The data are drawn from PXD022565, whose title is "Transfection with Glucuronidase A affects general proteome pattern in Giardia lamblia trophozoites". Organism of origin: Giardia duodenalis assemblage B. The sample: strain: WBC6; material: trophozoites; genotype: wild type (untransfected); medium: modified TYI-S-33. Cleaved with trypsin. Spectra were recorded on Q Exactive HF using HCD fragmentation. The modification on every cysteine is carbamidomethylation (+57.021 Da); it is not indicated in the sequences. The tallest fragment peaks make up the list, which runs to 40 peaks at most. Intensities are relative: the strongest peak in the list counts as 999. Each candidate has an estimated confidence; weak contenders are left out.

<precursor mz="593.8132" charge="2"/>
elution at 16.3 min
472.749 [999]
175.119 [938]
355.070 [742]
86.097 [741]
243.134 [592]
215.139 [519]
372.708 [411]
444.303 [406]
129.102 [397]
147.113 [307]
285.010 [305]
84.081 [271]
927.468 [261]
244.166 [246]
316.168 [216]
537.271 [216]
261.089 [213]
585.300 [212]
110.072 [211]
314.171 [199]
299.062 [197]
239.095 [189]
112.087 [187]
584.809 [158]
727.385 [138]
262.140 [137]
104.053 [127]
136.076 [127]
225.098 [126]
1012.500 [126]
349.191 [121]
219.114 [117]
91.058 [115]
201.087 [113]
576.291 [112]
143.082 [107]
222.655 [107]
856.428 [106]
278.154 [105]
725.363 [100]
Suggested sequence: LEAENADLRR
ID confidence: firm, 99%
Runners-up: none
PTMs: none
Chemical formula: C48H83N17O18
Theoretical neutral mass: 1185.6102 Da
Precursor mass error: +1.4 ppm
Share of listed intensity explained: 57%
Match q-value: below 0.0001
From protein: Median body protein / Chromosome segregation protein SMC (QR46_1201, A0A132NXI7)
Location: 288-297
Organism: Giardia duodenalis
Precursor neutral mass: 1185.612 Da
Residues whose order the peaks leave open: N5-D7, L8-R9
Peaks accounted for:
175.119 y1
444.303 y3
372.708 y6 2+
472.749 y8 2+
537.271 y9 2+
243.134 b2
314.171 b3
1012.500 b9
727.385 y6-NH3
856.428 y7-NH3
927.468 y8-NH3
215.139 a2
584.809 parent-H2O 2+
585.300 parent-NH3 2+
201.087 internal EA
86.097 L/I immonium
112.087 R-NH3 immonium